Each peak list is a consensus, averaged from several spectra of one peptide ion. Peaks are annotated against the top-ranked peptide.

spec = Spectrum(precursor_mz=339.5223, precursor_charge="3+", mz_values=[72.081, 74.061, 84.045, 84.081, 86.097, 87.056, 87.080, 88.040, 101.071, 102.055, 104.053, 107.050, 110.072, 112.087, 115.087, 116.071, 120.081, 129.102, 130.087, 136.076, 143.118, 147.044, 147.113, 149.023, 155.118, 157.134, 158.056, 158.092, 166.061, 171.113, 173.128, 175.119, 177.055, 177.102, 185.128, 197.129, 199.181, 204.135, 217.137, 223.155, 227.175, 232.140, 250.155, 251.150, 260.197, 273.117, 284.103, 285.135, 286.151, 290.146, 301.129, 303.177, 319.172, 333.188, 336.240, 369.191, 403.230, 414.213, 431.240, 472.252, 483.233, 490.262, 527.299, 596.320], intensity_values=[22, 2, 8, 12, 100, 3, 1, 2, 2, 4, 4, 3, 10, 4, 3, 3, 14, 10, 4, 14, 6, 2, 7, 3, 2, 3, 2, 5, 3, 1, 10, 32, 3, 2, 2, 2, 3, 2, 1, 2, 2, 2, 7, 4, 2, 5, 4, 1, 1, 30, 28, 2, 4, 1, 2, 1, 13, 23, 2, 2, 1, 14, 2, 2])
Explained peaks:
175.119,y1 +R
290.146,y2 +D
403.230,y3 +I
490.262,y4 +S
301.129,b2 +YH
414.213,b3 +L
527.299,b4 +I
158.092,y1-NH3
273.117,y2-NH3
472.252,y4-H2O
596.320,b5-H2O
199.181,int. LI-CO
223.155,int. HL-CO
227.175,int. LI
251.150,int. HL
86.097,imm L/I
88.040,imm D
110.072,imm H
112.087,imm R-NH3
136.076,imm Y
Sequence: YHLISIDR
How sure: 99%
Monoisotopic mass: 1015.5451 Da
Cleavages seen: 6 of 7

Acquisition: Organism of origin: Escherichia coli. Peptides were fragmented with HCD.